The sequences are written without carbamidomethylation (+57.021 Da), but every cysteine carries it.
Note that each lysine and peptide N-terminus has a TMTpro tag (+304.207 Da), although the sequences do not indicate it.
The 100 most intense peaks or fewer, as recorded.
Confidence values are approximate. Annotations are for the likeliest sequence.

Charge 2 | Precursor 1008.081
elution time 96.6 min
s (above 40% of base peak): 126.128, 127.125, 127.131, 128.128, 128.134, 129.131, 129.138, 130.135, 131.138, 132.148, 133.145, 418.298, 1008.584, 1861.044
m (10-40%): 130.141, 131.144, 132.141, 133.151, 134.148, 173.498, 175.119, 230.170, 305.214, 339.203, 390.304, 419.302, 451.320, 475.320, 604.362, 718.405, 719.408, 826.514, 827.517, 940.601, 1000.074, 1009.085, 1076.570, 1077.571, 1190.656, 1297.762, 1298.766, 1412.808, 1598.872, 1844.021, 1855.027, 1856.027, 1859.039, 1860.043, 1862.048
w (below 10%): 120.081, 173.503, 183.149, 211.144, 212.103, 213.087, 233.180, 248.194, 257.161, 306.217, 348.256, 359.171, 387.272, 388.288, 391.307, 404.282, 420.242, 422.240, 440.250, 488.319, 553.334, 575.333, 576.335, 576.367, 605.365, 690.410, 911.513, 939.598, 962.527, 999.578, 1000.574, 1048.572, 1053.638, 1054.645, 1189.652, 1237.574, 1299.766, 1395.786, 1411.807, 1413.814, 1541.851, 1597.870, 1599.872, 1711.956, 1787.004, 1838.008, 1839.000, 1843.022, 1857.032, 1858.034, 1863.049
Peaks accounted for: y1 +R at 175.119, y3 +LV at 387.272, y4 +T at 488.319, y7 +PLQ at 826.514, y8 +L at 939.598, y9 +N at 1053.638, y11 +PF at 1297.762, y12 +N at 1411.807, y14 +GE at 1597.870, b1 +I at 418.298, b2 +G at 475.320, b3 +E at 604.362, b4 +N at 718.405, b6 +PF at 962.527, b7 +N at 1076.570, b8 +L at 1189.652, y2-NH3 at 257.161, a1 at 390.304, a3 at 576.367, a4 at 690.410, a7 at 1048.572, parent-NH3++ at 999.578, int. PLQ at 339.203, int. NPF at 359.171, int. PLQT at 440.250, int. PLQTL at 553.334, immonium F at 120.081, cleaved tag at 305.214, reporter at 126.128, reporter at 127.125, reporter at 127.131, reporter at 128.128, reporter at 128.134, reporter at 129.131, reporter at 129.138, reporter at 130.135, reporter at 130.141, reporter at 131.138, reporter at 131.144, reporter at 132.141, reporter at 132.148, reporter at 133.145, reporter at 133.151, reporter at 134.148, cleaved tag isotope at 306.217, a1 isotope at 391.307, b1 isotope at 419.302, b3 isotope at 605.365, b4 isotope at 719.408, y7 isotope at 827.517, y9 isotope at 1054.645, b7 isotope at 1077.571, b8 isotope at 1190.656
Best hit: IGENPFNLPLQTLVR
ID confidence: high, 99%
Bond coverage: 10 of 14; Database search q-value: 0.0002; Protein's organism: Rattus norvegicus; Observed mass: 2014.147 Da; Residues whose order the peaks leave open: P5-F6, P9-Q11, L13-V14

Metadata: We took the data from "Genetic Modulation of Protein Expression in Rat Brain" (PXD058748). The analysed material came from Rattus norvegicus. Sample details: material: whole brain. Digestion: trypsin. Spectra were acquired by HCD fragmentation; the instrument was Orbitrap Fusion.